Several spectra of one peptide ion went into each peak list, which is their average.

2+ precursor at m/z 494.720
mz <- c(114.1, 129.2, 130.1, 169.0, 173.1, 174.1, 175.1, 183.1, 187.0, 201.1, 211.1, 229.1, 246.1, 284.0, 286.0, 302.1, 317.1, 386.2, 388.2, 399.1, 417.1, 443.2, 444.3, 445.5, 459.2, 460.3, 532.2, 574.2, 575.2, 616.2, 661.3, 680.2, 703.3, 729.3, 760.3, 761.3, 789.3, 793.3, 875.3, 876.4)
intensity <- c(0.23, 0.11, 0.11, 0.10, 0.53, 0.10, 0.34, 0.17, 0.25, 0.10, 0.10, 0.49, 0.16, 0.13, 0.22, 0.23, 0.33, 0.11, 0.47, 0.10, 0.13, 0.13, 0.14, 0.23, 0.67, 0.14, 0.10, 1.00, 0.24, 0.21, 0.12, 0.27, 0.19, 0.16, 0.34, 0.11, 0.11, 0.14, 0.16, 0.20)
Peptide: [Acetyl]-ADGEDAAAAR
Assignment confidence: very high, 99%
Intensity explained: 57% | Backbone bonds with an ion: 9 of 9
Explained peaks: b1 (114.1); y1 (175.1); a2 (201.1); b2 (229.1); y2 (246.1); b3 (286.0); y3 (317.1); y4 (388.2); y5 (459.2); y5 iso1 (460.3); y6 (574.2); y6 iso1 (575.2); y7 (703.3); y8 (760.3); y8 iso1 (761.3); y9 (875.3)

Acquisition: The sample material stems from Zea mays. Ions fragmented via HCD. Fragment masses are of low resolution, good to about 0.5 m/z.